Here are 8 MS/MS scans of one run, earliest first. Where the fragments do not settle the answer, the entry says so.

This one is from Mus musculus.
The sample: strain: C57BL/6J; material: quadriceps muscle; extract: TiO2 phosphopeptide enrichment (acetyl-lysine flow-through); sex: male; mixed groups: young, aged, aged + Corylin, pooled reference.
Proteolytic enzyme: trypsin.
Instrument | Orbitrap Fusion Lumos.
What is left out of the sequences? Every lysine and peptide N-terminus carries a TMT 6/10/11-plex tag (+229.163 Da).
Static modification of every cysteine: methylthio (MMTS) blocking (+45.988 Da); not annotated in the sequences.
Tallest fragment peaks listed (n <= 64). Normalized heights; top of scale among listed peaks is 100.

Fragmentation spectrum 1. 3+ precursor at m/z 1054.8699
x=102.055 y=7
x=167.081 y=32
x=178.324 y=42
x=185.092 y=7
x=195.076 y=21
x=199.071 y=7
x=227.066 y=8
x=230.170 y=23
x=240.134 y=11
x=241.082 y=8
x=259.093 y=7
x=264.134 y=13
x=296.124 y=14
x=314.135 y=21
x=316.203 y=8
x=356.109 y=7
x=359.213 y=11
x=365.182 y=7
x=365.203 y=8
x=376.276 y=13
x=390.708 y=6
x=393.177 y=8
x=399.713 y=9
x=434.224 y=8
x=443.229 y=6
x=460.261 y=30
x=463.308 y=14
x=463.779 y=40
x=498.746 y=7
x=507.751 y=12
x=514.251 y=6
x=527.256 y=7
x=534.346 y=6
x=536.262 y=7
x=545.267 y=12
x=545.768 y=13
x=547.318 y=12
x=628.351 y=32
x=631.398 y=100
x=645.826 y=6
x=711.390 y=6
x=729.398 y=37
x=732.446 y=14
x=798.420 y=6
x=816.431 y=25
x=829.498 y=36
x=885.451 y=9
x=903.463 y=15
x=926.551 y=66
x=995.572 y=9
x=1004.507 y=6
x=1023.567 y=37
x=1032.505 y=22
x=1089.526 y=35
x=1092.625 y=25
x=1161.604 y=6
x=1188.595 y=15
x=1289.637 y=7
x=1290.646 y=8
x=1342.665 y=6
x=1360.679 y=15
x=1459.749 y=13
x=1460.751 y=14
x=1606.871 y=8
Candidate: ETPATSSEGVTAVPSEISPS(+79.97)PPTPASK
Assignment confidence: moderate, 80%
Also possible: ETPATSSEGVTAVPS(+79.97)EISPSPPTPASK (very low, 10%); ETPATSSEGVTAVPSEIS(+79.97)PSPPTPASK (very low, 5%)
The site of the modification is ambiguous.
Assignments, taking the likeliest candidate: 102.055 [imm E], 167.081 [internal PS-H2O], 185.092 [internal PS], 230.170 [tag ion], 296.124 [internal PSE-H2O], 314.135 [internal PSE], 316.203 [y4^2], 359.213 [b1], 376.276 [y1], 460.261 [b2], 463.308 [y2], 463.779 [y7^2], 514.251 [internal PSEIS], 534.346 [y3], 628.351 [b4], 631.398 [y4], 711.390 [b5-H2O], 729.398 [b5], 732.446 [y5], 798.420 [b6-H2O], 816.431 [b6], 829.498 [y6], 885.451 [b7-H2O], 903.463 [b7], 926.551 [y7], 995.572 [y8-H3PO4], 1004.507 [a8], 1032.505 [b8], 1089.526 [b9], 1092.625 [y9-H3PO4], 1188.595 [b10], 1289.637 [b11], 1290.646 [b11 M+1], 1342.665 [b12-H2O], 1360.679 [b12], 1459.749 [b13], 1460.751 [b13 M+1]

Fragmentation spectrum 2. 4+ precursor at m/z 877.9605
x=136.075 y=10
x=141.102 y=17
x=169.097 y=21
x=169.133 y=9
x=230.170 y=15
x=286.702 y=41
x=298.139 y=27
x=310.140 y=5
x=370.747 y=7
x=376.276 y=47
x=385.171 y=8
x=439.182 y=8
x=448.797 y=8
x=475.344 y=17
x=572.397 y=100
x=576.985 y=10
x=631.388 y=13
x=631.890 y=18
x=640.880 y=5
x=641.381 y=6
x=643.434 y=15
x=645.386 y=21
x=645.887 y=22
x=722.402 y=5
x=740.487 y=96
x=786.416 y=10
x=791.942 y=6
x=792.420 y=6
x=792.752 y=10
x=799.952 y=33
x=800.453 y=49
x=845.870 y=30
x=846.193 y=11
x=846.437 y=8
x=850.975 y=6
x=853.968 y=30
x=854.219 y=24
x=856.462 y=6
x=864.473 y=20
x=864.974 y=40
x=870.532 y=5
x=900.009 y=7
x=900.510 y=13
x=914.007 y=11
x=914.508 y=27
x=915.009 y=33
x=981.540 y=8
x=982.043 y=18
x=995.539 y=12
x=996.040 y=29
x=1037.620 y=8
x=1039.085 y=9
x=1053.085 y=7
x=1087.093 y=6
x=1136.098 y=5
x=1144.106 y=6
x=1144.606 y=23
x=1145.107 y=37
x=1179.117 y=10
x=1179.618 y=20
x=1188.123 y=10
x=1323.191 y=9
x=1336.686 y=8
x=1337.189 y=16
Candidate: RGPARPSLPGAPPDEVYLS(+79.97)DSPAEPAPVK
Assignment confidence: low, 50%
Also possible: RGPARPSLPGAPPDEVYLSDS(+79.97)PAEPAPVK (low, 40%)
The site of the modification is ambiguous.
Assignments, taking the likeliest candidate: 136.075 [imm Y], 230.170 [tag ion], 286.702 [y3^2], 298.139 [internal PAE], 310.140 [internal PPD], 370.747 [y5^2], 376.276 [y1], 385.171 [internal SPAE], 439.182 [internal PPDE], 475.344 [y2], 572.397 [y3], 643.434 [y4], 645.386 [b11^2], 645.887 [b11^2 M+1], 740.487 [y5], 799.952 [b14^2], 800.453 [b14^2 M+1], 864.473 [b15^2], 864.974 [b15^2 M+1], 914.007 [b16^2], 995.539 [b17^2], 1037.620 [y8], 1144.106 [b20-H3PO4^2]

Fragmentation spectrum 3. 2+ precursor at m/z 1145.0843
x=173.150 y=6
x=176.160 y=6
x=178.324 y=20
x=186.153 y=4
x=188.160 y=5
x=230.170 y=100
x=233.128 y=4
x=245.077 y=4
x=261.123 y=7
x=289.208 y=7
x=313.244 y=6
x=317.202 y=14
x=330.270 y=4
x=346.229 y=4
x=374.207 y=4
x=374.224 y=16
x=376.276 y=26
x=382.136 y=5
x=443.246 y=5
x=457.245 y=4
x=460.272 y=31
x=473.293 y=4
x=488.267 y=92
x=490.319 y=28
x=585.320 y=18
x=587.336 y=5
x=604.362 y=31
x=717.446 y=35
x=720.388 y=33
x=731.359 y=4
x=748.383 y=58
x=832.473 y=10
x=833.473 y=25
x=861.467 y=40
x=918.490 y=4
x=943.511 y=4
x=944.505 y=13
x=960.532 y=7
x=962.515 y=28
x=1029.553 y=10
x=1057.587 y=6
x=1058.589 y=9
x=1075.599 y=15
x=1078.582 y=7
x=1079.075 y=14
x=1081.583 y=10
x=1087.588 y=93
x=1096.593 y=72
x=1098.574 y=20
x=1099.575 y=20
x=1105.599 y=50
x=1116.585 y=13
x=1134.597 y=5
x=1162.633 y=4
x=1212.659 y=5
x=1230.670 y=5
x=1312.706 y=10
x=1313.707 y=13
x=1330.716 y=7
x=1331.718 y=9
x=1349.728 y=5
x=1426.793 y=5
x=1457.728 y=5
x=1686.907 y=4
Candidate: SGNPYITLSS(+79.97)QDINNK
Assignment confidence: very high, 98%
Also possible: -
Assignments: 230.170 [tag ion], 233.128 [internal PY-CO], 261.123 [internal PY], 289.208 [a1], 317.202 [b1], 346.229 [a2], 374.207 [internal PYI], 374.224 [b2], 376.276 [y1], 460.272 [a3], 473.293 [y2-NH3], 488.267 [b3], 490.319 [y2], 585.320 [b4], 587.336 [y3-NH3], 604.362 [y3], 717.446 [y4], 720.388 [a5], 731.359 [b5-NH3], 748.383 [b5], 832.473 [y5], 833.473 [a6], 861.467 [b6], 943.511 [y6-NH3], 944.505 [b7-H2O], 960.532 [y6], 962.515 [b7], 1029.553 [y7-H3PO4], 1057.587 [b8-H2O], 1075.599 [b8], 1116.585 [y8-H3PO4], 1162.633 [b9], 1330.716 [y10-H3PO4], 1331.718 [y10-H3PO4 M+1]

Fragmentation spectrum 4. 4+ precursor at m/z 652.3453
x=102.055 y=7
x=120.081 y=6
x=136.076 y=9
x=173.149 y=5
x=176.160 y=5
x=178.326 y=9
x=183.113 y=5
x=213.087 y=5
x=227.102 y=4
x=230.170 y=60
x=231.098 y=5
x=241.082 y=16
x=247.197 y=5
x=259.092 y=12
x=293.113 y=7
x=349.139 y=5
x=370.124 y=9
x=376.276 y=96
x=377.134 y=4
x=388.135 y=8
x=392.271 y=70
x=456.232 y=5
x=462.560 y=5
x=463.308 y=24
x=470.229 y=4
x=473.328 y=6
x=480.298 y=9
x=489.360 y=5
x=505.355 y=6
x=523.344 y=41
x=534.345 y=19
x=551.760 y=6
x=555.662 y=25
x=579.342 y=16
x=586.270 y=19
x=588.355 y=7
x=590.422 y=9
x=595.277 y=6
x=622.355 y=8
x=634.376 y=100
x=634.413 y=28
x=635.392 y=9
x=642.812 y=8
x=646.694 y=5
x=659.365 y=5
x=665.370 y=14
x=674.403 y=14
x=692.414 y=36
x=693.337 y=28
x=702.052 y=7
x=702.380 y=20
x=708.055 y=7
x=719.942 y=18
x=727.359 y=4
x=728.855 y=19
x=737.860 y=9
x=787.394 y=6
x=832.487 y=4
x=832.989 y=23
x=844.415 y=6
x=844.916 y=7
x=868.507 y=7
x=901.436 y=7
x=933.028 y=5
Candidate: RSDTGLY(+79.97)SITAVNNLGTASK
Assignment confidence: high, 95%
Also possible: -
Assignments: 136.076 [imm Y], 230.170 [tag ion], 376.276 [y1], 463.308 [y2], 534.345 [y3], 551.760 [b7^2], 586.270 [b8-H2O^2], 595.277 [b8^2], 635.392 [y4], 642.812 [b9-H2O^2], 674.403 [y5-H2O], 692.414 [y5], 693.337 [b10-H2O^2], 728.855 [b11-H2O^2], 737.860 [b11^2], 787.394 [b12^2], 844.415 [b13^2], 844.916 [b13^2 M+1], 901.436 [b14^2]

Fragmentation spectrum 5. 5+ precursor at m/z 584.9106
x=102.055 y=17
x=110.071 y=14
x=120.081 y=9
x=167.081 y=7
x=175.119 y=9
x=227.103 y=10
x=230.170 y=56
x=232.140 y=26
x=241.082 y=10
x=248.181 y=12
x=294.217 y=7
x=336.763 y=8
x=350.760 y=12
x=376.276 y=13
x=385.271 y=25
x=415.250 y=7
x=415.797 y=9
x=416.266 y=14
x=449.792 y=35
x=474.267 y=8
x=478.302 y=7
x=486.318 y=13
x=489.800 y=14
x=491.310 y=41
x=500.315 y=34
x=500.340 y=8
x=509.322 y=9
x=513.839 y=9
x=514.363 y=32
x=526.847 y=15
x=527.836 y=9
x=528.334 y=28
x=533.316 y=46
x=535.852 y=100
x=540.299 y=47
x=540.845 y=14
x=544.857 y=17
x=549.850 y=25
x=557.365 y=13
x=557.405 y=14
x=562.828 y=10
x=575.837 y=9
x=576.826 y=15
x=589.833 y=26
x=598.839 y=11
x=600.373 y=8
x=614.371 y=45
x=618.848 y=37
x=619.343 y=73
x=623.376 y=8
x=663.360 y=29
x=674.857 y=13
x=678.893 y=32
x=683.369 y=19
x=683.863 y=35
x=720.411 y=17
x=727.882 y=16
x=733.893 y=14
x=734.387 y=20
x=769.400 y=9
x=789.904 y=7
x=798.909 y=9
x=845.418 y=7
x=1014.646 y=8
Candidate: KLS(+79.97)ETVEETEGNSFKLEGR
Assignment confidence: very high, 98%
Also possible: -
Assignments: 102.055 [imm E], 120.081 [imm F], 175.119 [y1], 230.170 [tag ion], 232.140 [y2], 294.217 [b1^2], 350.760 [b2^2], 385.271 [b3-H3PO4^2], 416.266 [y5^2], 449.792 [b4-H3PO4^2], 474.267 [y4], 489.800 [y6^2], 500.315 [b5-H3PO4^2], 533.316 [y7^2], 540.299 [b5-H2O^2], 549.850 [b6-H3PO4^2], 589.833 [b6-H2O^2], 598.839 [b6^2], 614.371 [b7-H3PO4^2], 618.848 [y9^2], 663.360 [b7^2], 674.857 [y10-NH3^2], 678.893 [b8-H3PO4^2], 683.369 [y10^2], 727.882 [b8^2], 733.893 [y11^2], 769.400 [b9-H2O^2], 789.904 [y12-NH3^2]

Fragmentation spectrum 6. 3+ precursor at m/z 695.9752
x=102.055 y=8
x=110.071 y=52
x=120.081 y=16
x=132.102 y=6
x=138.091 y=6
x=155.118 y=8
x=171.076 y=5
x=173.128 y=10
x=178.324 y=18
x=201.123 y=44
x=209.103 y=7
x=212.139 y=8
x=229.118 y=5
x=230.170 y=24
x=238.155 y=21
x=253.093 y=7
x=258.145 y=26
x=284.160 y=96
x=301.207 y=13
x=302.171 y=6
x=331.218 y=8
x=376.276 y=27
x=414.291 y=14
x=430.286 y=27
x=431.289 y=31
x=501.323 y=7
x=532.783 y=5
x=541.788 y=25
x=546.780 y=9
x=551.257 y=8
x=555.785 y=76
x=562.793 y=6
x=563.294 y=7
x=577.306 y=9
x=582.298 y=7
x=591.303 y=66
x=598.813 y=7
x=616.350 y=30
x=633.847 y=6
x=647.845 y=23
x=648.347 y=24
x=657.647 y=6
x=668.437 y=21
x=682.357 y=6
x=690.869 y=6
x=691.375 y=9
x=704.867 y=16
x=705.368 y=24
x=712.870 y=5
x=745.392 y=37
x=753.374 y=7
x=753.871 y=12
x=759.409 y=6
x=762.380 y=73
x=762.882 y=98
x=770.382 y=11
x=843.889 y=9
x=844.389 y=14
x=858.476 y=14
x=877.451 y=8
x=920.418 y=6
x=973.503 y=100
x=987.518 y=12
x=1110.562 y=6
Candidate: AISEELDHALNDMT(+79.97)SM
Assignment confidence: low, 55%
Also possible: AISEELDHALNDMTS(+79.97)M (very low, 35%)
The site of the modification is ambiguous.
Assignments, taking the likeliest candidate: 102.055 [imm E], 110.071 [imm H], 230.170 [tag ion], 301.207 [b1], 414.291 [b2], 501.323 [b3], 562.793 [b8^2], 563.294 [b8^2 M+1], 759.409 [b5], 987.518 [b7]

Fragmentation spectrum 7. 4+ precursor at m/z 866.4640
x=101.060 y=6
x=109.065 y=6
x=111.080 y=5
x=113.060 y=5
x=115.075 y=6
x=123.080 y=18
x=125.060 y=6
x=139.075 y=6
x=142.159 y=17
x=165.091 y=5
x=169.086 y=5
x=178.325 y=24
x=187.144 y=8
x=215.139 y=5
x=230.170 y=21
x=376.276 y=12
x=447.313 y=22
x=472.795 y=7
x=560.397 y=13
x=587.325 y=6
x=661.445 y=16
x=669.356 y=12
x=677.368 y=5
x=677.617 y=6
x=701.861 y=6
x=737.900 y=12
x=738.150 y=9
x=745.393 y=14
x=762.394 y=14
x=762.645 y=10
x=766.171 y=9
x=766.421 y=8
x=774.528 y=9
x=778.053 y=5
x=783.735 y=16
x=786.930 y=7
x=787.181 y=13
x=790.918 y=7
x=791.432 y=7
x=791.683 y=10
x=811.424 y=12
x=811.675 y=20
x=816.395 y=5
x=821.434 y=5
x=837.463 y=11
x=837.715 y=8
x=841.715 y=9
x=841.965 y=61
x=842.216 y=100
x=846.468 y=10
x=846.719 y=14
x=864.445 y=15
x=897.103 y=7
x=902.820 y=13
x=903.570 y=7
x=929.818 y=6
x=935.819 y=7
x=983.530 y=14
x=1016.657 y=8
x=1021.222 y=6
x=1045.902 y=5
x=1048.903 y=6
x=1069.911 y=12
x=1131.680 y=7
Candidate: LEDECS(+79.97)ELKKDIDDLELTLAK
Assignment confidence: very high, 99%
Also possible: -
Assignments: 230.170 [tag ion], 376.276 [y1], 447.313 [y2], 560.397 [y3], 587.325 [b3], 661.445 [y4], 774.528 [y5], 778.053 [b13^3], 816.395 [b14^3], 841.965 [precursor-H3PO4^4], 842.216 [precursor-H3PO4^4 M+1], 897.103 [b16^3], 903.570 [y6], 1016.657 [y7], 1131.680 [y8]

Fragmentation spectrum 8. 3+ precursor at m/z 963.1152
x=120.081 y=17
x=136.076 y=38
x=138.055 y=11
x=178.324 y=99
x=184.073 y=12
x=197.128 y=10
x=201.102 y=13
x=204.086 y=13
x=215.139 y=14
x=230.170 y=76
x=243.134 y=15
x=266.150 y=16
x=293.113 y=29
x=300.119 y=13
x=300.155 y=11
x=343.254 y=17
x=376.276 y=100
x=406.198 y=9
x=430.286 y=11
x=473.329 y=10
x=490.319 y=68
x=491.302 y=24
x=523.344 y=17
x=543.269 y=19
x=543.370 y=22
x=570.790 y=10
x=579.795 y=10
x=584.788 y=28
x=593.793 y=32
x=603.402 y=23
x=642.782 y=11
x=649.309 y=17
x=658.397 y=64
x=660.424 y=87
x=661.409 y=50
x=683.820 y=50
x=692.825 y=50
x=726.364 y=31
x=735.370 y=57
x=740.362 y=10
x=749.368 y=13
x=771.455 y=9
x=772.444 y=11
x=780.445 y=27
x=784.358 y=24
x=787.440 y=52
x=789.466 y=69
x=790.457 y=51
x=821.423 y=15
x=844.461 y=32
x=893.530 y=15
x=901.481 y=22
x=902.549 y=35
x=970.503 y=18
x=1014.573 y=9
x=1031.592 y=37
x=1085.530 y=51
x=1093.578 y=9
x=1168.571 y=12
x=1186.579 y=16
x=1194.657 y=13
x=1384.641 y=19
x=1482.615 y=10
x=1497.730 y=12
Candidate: LSLDEGGS(+79.97)DTES(+79.97)LYEIEGLNK
Assignment confidence: very high, 98%
Also possible: -
Assignments: 136.076 [imm Y], 215.139 [internal EI-CO], 230.170 [tag ion], 243.134 [internal EI], 293.113 [internal YE], 300.155 [internal IEG], 343.254 [b1], 376.276 [y1], 406.198 [internal LYE], 430.286 [b2], 490.319 [y2], 543.370 [b3], 603.402 [y3], 658.397 [b4], 660.424 [y4], 771.455 [y5-H2O], 772.444 [y5-NH3], 787.440 [b5], 789.466 [y5], 844.461 [b6], 901.481 [b7], 902.549 [y6], 970.503 [b8-H3PO4], 1014.573 [y7-NH3], 1031.592 [y7], 1085.530 [b9-H3PO4], 1186.579 [b10-H3PO4], 1194.657 [y8], 1482.615 [b12-H3PO4]